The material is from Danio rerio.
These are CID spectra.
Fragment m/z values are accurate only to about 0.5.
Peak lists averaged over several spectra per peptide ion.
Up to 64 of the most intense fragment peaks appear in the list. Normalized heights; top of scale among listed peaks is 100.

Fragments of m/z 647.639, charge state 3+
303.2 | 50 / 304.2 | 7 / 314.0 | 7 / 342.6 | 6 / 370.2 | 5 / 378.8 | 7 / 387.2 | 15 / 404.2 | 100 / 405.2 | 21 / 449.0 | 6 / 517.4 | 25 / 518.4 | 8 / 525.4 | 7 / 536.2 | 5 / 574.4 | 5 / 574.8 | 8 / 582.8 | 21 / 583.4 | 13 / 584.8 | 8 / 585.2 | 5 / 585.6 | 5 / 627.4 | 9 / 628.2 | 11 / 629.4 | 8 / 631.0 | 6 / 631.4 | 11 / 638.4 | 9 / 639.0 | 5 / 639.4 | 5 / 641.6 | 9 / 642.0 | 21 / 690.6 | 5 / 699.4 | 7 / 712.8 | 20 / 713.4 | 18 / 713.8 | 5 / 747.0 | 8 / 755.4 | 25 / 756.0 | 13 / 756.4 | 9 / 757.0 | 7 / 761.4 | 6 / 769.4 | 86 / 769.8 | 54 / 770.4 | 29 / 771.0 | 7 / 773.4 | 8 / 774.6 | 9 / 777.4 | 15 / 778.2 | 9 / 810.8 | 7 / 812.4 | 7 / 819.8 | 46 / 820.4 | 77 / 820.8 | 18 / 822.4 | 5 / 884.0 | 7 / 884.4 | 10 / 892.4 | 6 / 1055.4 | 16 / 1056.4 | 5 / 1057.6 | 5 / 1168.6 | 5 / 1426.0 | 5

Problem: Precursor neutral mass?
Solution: 1939.895 Da, i.e. (m/z − 1.00728) × 3.

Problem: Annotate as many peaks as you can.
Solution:
- 303.2: y3 +GAR
- 404.2: y4 +T
- 517.4: y5 +I
- 773.4: y7 +QQ
- 525.4: y9++ +YL
- 582.8: y10++ +D
- 747.0: y13++ +SIQ
- 536.2: b5
- 777.4: b7 +IQ
- 892.4: b8 +D
- 1055.4: b9 +Y
- 1168.6: b10 +L
- 584.8: b10++
- 712.8: b12++ +QQ
- 769.4: b13++ +I
- 819.8: b14++ +T
- 884.0: b16++ +GA
- 627.4: y6-H2O
- 755.4: y7-H2O
- 387.2: y4-NH3 or y7++
- 642.0: precursor-H2O+++
- 405.2: y4 M+1
- 518.4: y5 M+1
- 1056.4: b9 M+1

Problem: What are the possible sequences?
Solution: {"SDMDSIQDYLQQITGAR": "near certain"}

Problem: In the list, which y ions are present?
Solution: y3, y4, y5, y7, y9, y10 and y13.

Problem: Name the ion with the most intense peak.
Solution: You are looking at y4 at m/z 404.2, which corresponds to the last 4 residues (TGAR), charge 1+.

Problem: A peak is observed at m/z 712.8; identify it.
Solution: m/z 712.8: b12++, the first 12 residues (SDMDSIQDYLQQ), charge 2+.

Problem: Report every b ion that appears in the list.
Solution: b5, b7, b8, b9, b10, b12, b13, b14 and b16.